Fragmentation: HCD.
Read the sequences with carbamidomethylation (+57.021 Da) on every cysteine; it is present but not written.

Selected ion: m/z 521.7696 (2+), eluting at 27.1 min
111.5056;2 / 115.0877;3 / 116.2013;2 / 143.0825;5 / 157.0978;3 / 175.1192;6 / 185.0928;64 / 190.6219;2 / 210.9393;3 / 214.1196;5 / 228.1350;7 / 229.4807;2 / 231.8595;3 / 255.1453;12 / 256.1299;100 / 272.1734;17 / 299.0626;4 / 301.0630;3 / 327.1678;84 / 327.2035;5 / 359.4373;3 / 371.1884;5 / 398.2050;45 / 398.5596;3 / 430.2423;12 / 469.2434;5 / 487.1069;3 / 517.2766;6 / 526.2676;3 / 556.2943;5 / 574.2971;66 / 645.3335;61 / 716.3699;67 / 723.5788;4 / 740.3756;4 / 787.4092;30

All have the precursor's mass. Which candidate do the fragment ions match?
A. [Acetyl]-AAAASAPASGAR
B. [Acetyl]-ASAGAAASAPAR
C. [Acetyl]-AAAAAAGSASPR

Answer: C
Number of matched b and y ions: 6 for A, 1 for B and 14 for C.

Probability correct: 99%
Fragment annotation: 115.0877 (int. AA-CO); 143.0825 (int. AA); 157.0978 (a2); 175.1192 (y1); 185.0928 (b2); 214.1196 (int. AAA); 228.1350 (a3); 255.1453 (y2-NH3); 256.1299 (b3); 272.1734 (y2); 327.1678 (b4); 398.2050 (b5); 430.2423 (y4); 469.2434 (b6); 517.2766 (y5); 526.2676 (b7); 574.2971 (y6); 645.3335 (y7); 716.3699 (y8); 787.4092 (y9)